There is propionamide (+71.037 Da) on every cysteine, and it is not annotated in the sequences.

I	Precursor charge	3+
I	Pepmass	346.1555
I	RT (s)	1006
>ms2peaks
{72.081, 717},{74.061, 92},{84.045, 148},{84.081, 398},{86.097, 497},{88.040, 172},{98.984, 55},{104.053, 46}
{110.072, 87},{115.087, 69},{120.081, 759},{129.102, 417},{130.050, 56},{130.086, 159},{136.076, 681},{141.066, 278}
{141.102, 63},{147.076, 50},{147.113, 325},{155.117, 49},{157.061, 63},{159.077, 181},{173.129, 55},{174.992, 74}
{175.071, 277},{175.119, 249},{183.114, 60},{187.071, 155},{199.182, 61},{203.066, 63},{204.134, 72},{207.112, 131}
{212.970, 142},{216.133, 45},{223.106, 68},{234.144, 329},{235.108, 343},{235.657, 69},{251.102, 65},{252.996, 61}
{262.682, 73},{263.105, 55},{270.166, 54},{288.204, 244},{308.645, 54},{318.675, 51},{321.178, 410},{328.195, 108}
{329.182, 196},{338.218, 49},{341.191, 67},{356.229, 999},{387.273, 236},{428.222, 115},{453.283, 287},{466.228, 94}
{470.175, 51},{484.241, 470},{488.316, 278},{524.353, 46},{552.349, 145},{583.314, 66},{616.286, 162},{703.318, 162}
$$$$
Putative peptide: ADFSGMSHGK
Certainty: 0.99
PTMs: none
Chemical formula: C43H65N13O15S
Error: +0.3 ppm
Matched intensity: 28%
Bonds covered: 7 of 9
Protein's organism: Bos taurus
Observed mass: 1035.445 Da
Residues the ladder does not order: A1-D2, G5-M6
Fragment matches: 147.113 is y1 +K, 74.061 is y1^2, 204.134 is y2 +G, 341.191 is y3 +H, 428.222 is y4 +S, 616.286 is y6 +GM, 308.645 is y6^2, 703.318 is y7 +S, 187.071 is b2 +AD, 129.102 is y1-H2O, 130.086 is y1-NH3, 159.077 is a2, 84.081 is imm K-NH3, 88.040 is imm D, 104.053 is imm M, 110.072 is imm H, 120.081 is imm F
Further peaks fit a co-eluting peptide: KGIGPVYSSK, 3+, precursor 345.87. Ions: 234.144 is y2, 321.178 is y3, 356.229 is b4, 453.283 is b5, 484.241 is y4, 552.349 is b6

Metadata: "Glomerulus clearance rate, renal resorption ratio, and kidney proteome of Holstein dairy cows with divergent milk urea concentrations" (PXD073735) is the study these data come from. Taxon: Bos taurus. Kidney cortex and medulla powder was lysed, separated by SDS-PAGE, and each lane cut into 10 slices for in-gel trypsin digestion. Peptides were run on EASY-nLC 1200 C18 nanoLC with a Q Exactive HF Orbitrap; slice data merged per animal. Conditions of this sample: strain: German Holstein; material: kidney cortex and medulla; medium: total mixed ration, 15% crude protein. The peptides result from digestion with trypsin. Acquired on Q Exactive HF.